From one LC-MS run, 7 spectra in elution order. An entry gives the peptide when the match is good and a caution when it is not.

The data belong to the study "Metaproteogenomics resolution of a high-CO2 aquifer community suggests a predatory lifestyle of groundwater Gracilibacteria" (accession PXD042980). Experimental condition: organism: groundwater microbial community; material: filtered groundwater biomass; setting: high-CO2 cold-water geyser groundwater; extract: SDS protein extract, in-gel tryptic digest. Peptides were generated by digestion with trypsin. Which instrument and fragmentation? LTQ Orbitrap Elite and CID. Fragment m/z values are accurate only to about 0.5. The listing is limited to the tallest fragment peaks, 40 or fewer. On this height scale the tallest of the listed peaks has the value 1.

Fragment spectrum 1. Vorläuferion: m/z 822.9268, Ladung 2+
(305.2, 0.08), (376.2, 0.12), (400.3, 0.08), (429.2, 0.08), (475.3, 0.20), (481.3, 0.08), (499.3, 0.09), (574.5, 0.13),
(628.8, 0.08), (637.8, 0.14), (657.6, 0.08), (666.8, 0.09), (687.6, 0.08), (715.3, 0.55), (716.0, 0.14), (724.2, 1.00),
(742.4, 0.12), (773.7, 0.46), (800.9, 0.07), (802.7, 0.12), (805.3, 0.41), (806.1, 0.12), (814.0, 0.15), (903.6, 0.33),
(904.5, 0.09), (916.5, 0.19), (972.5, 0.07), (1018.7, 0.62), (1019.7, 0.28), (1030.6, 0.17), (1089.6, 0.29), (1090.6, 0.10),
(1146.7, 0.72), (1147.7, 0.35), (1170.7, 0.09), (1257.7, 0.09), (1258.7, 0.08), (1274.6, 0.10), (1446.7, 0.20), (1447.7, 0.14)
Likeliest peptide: VVN[Deamidated]GQGADTDIVVASAK, 90%
Formula: C69H117N19O27 | Precursor mass error: +1.5 ppm | Precursor neutral mass: 1643.839 Da | Order not shown by the fragments: S15-K17
Assignments:
305.2 → y3
376.2 → y4
475.3 → y5
481.3 → b5-H2O
499.3 → b5
574.5 → y6
637.8 → y13++
657.6 → y14-H2O++
666.8 → y14++
687.6 → y7
724.2 → y15++
742.4 → b8
773.7 → y16++
802.7 → y8
814.0 → precursor-H2O++
903.6 → y9
904.5 → y9 isotope
1018.7 → y10
1019.7 → y10 isotope
1089.6 → y11
1090.6 → y11 isotope
1146.7 → y12
1147.7 → y12 isotope
1170.7 → b12
1257.7 → y13-NH3
1258.7 → y13-NH3 isotope
1274.6 → y13
1446.7 → y15
1447.7 → y15 isotope

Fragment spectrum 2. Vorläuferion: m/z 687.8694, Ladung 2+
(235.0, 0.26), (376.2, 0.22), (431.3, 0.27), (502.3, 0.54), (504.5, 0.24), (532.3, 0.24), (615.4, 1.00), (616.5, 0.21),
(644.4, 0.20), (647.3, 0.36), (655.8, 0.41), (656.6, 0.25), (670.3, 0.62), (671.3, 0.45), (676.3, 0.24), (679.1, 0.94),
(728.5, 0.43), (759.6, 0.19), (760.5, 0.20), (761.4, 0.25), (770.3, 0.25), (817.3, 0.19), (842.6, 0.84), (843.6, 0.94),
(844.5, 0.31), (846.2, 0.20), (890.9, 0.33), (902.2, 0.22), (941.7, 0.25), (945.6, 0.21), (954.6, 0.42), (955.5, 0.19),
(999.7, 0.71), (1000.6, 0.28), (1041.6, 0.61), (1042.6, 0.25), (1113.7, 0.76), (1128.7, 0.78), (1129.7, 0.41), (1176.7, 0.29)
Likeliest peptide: M[Oxidation]VEGVN[Deamidated]ILANAVK, 98%
Formula: C59H103N15O20S | Precursor mass error: +1.3 ppm | Precursor neutral mass: 1373.724 Da | Order not shown by the fragments: M1-V2, G4-V5, N10-K13
Assignments:
376.2 → b3
431.3 → y4
502.3 → y5
504.5 → a5
532.3 → b5
615.4 → y6
616.5 → y6 isotope
647.3 → b6
679.1 → precursor-H2O++
728.5 → y7
760.5 → b7
843.6 → y8
844.5 → y8 isotope
999.7 → y10
1000.6 → y10 isotope
1128.7 → y11

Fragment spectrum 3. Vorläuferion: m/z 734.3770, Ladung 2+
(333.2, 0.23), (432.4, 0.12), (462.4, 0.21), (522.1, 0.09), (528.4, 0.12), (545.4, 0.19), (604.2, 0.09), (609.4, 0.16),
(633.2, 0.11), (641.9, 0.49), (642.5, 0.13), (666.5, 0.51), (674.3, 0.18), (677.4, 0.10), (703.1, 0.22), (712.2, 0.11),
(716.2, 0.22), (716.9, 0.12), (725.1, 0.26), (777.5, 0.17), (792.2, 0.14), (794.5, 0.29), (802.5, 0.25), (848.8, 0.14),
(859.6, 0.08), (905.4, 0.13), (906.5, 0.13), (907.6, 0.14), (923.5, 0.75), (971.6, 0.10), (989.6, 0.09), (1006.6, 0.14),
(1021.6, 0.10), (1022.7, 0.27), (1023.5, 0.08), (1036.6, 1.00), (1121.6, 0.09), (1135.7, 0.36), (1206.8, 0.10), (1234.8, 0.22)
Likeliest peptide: NFISVIAGGFGSGGGK, 85%
Formula: C66H102N18O20 | Precursor mass error: -8.4 ppm | Precursor neutral mass: 1466.739 Da | Order not shown by the fragments: I3-V5, A7-G8, F10-K16
Assignments:
462.4 → y6 or b4
604.2 → y14++
609.4 → y7
666.5 → y8
677.4 → y15++
794.5 → y10
802.5 → b8
859.6 → b9
907.6 → y11
989.6 → b10-NH3 or y12-NH3
1006.6 → y12 or b10
1206.8 → y14

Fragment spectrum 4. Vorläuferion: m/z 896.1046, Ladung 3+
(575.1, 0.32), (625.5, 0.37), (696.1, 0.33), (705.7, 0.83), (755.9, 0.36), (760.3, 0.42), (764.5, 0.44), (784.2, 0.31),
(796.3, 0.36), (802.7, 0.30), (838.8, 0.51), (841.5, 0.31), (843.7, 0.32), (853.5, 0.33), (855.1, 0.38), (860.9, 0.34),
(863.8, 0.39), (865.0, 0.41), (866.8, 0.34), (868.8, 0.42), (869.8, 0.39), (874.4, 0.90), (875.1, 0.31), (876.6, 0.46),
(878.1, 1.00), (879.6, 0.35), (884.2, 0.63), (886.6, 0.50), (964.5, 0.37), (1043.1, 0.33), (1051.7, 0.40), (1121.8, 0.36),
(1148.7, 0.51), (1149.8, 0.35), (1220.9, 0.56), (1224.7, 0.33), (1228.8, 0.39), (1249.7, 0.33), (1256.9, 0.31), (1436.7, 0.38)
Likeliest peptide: NILENPAWYTAYTPYQAEISQGR as its M+1 isotope, 60%
Precursor neutral mass: 2685.292 Da (M+1 peak)
Assignments:
625.5 → y11++
760.3 → y7
874.4 → y15++
1051.7 → y9 or y18++
1148.7 → y10
1149.8 → y10 isotope
1249.7 → y11
1436.7 → b12

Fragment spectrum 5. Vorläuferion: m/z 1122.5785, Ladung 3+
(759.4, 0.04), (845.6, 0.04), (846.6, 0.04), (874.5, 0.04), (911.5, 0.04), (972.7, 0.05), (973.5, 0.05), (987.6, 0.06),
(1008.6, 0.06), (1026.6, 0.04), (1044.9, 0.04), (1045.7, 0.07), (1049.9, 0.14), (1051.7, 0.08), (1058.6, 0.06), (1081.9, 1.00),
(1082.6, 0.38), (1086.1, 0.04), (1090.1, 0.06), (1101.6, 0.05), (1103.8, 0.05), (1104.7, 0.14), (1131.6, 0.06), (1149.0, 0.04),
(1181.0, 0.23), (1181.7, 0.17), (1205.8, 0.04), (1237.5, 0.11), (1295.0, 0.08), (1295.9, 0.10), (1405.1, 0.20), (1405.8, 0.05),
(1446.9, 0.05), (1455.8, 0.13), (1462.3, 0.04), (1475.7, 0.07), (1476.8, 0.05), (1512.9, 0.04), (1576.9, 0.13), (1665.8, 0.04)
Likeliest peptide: TKLAWSFGGLALMVLLVSGFSAKM[Oxidation]LN[Deamidated]DAHDR, 15% or TKLAWSFGGLALMVLLVSGFSAKM[Oxidation]LNDAHDR as its M+1 isotope, 10%
Either deamidation, or the instrument picked a heavier isotope.
Precursor neutral mass: 3364.714 Da
Assignments (best match):
1008.6 → y28+++
1090.1 → b21++
1104.7 → a11
1181.0 → b23-H2O++ or b23-NH3++
1475.7 → b14

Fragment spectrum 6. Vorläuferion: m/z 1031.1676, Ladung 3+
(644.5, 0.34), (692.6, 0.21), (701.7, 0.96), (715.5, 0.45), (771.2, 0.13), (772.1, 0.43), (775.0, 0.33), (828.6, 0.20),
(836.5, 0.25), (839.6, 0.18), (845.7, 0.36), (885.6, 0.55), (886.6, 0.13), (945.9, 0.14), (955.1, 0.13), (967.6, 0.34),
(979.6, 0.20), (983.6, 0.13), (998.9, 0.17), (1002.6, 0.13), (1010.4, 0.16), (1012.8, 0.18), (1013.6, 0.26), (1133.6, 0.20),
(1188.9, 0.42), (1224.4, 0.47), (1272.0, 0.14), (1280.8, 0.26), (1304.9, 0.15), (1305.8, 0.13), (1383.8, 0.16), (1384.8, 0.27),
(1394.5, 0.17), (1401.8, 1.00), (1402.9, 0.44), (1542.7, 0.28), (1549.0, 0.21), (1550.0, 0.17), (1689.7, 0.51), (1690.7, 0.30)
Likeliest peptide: VHGLSDVMQGEM[Oxidation]LEFPGN[Deamidated]TFGLALNLER, 30% or VHGLSDVMQGEM[Oxidation]LEFPGNTFGLALNLER as its M+1 isotope, 20% or VHGLSDVM[Oxidation]QGEMLEFPGN[Deamidated]TFGLALNLER, 20% or VHGLSDVMQ[Deamidated]GEM[Oxidation]LEFPGNTFGLALNLER, 10%
Precursor neutral mass: 3090.481 Da
Assignments (best match):
644.5 → y5
715.5 → y6
772.1 → b14++
828.6 → y7
836.5 → b15-H2O++
839.6 → b8
845.7 → b15++
885.6 → y8
886.6 → y8 isotope
967.6 → b9
1133.6 → y10
1188.9 → b22++
1224.4 → b23++
1384.8 → y13-H2O
1542.7 → b14
1689.7 → b15
1690.7 → b15 isotope

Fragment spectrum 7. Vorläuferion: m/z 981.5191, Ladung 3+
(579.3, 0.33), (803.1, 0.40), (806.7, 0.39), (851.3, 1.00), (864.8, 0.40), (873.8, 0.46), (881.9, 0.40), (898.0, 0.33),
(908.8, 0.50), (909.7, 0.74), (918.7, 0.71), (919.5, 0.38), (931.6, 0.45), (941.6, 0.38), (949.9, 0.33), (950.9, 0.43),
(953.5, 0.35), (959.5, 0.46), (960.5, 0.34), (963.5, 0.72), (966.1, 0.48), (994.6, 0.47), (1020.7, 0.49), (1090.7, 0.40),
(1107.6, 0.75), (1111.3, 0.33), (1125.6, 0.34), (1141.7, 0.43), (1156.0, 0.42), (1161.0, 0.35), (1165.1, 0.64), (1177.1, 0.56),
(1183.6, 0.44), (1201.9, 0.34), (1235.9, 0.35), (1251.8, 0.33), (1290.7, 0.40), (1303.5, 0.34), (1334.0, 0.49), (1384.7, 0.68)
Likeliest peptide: IEQSYAPVAMGIVELTLSNKHEEAIAK as its M+1 isotope, 60%
Precursor neutral mass: 2941.535 Da (M+1 peak)
Assignments:
898.0 → y16++
908.8 → b17++ or b25+++
959.5 → b9
960.5 → b9 isotope
1090.7 → b10
1125.6 → y21++
1141.7 → b21++
1161.0 → y22++